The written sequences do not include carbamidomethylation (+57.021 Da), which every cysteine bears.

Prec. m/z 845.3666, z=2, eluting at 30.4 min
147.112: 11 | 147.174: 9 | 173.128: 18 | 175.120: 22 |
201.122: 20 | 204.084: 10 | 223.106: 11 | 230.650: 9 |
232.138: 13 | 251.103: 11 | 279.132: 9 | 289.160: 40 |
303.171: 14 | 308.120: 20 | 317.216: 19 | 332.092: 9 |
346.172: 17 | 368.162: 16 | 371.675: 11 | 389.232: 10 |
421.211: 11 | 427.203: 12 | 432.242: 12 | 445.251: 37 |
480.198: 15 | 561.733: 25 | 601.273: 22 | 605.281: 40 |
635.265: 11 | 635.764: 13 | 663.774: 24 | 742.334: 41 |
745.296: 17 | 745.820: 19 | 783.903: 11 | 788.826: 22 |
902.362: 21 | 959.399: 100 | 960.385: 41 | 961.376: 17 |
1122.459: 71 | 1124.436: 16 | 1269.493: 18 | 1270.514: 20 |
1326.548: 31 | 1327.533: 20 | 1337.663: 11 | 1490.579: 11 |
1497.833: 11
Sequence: LSYGFYGCHCGVGGR
Confidence: 0.99
Precursor mass error: -0.1 ppm; Matched intensity: 64%; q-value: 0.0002; Neutral mass: 1688.719 Da; Residues whose order the peaks leave open: G11-V12
Fragment ions: 173.128 -> a2+, 175.120 -> y1+, 201.122 -> b2+, 223.106 -> internal SY-CO, 232.138 -> y2+, 251.103 -> internal SY, 289.160 -> y3+, 346.172 -> b3-H2O+, 368.162 -> internal YGF, 371.675 -> y7++, 421.211 -> b4+, 445.251 -> y5+, 480.198 -> y9++, 561.733 -> y10++, 605.281 -> y6+, 635.265 -> y11++, 635.764 -> y11++ M+1, 663.774 -> y12++, 742.334 -> y7+, 745.296 -> y13++, 788.826 -> y14++, 902.362 -> y8+, 959.399 -> y9+, 1122.459 -> y10+, 1326.548 -> y12+

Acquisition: The biological material was derived from Homo sapiens. The sample: material: seminal plasma; clinical group: healthy normozoospermic fertile. Digested with trypsin. Instrument used: Q Exactive HF.